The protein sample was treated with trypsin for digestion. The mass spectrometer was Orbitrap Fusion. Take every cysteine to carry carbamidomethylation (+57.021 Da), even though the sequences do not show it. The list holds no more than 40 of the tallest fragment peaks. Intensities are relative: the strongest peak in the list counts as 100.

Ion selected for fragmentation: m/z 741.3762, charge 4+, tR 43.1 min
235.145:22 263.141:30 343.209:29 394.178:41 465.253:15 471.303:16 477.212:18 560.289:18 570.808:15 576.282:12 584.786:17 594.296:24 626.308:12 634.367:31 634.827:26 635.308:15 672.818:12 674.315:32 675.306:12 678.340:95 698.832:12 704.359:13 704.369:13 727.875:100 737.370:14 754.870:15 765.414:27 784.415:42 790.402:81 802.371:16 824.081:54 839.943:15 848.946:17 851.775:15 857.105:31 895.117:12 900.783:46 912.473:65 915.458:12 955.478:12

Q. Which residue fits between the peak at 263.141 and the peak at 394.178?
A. Here the gap is 131.037, a match for methionine (M) with its residue mass of 131.040.

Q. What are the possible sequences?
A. VYMVTPDKDFAQLVSENIFMYKPAR
How sure: high
Next best: n/a

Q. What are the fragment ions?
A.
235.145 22 a2
263.141 30 b2
343.209 29 y3
394.178 41 b3
465.253 15 ?
471.303 16 y4
477.212 18 ?
560.289 18 ?
570.808 15 ?
576.282 12 b5-18
584.786 17 ?
594.296 24 b5
626.308 12 y10-17^2
634.367 31 y5
634.827 26 y10^2
635.308 15 ?
672.818 12 ?
674.315 32 PDKDFA internal
675.306 12 ?
678.340 95 y11^2
698.832 12 ?
704.359 13 ?
704.369 13 ?
727.875 100 y12^2
737.370 14 ?
754.870 15 b13^2
765.414 27 y6
784.415 42 y13^2
790.402 81 y20^3
802.371 16 ?
824.081 54 y21^3
839.943 15 y14-17^2
848.946 17 ?
851.775 15 ?
857.105 31 y22^3
895.117 12 ?
900.783 46 y23^3
912.473 65 y7
915.458 12 ?
955.478 12 ?

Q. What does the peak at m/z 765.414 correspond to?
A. Ion: y6. m/z: 765.414. Corresponds to the last 6 residues (MYKPAR), charge 1+.

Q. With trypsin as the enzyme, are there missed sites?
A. 1; cleavage was missed after K8.

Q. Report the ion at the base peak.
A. The annotation at m/z 727.875 is y12^2, which stands for the last 12 residues (VSENIFMYKPAR), charge 2+.

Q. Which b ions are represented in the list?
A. b2, b3, b5 and b13.